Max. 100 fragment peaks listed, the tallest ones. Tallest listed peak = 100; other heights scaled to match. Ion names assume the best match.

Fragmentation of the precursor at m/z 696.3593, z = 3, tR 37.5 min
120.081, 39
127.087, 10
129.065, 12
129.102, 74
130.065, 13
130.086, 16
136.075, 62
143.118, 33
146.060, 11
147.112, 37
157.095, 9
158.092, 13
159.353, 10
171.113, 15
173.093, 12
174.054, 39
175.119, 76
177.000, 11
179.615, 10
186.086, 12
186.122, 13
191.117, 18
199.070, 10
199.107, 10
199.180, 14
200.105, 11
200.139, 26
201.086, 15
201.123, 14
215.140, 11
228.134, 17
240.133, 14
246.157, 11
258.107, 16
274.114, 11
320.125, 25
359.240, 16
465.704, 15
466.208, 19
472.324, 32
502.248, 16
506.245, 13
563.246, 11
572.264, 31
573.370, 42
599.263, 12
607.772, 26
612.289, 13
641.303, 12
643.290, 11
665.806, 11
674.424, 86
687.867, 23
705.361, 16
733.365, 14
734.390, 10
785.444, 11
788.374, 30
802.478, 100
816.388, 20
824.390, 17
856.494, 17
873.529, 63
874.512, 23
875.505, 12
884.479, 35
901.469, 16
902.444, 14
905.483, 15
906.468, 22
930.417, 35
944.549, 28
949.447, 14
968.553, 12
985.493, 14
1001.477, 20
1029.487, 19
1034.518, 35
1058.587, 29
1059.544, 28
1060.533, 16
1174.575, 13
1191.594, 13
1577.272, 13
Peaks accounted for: 175.119 [y1] | 246.157 [y2] | 359.240 [y3] | 472.324 [y4] | 573.370 [y5] | 674.424 [y6] | 802.478 [y7] | 873.529 [y8] | 944.549 [y9] | 1058.587 [y10] | 884.479 [y17++] | 320.125 [b2] | 930.417 [b8] | 465.704 [b8++] | 1029.487 [b9] | 572.264 [b10++] | 607.772 [b11++] | 643.290 [b12++] | 158.092 [y1-NH3] | 785.444 [y7-NH3] | 856.494 [y8-NH3] | 506.245 [b9-H2O++] | 563.246 [b10-H2O++] | 599.263 [b11-NH3++] | 1001.477 [a9] | 186.086 [int NA] | 200.105 [int AQ] | 215.140 [int TL]
Possible peptides:
1. TW[Dioxidation]GGRPENVNAAQTTLLAR | 90%
Modified residues: dioxidation on W2
Theoretical neutral mass: 2086.0556 Da
Explained intensity: 44%
Organism: Arabidopsis thaliana
Stretches of unproven order: T1-W2, G3-N8

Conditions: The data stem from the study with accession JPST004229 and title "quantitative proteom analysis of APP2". Sample organism: Arabidopsis thaliana. The digest was prepared with trypsin. Measured on Orbitrap Exploris 480 (HCD).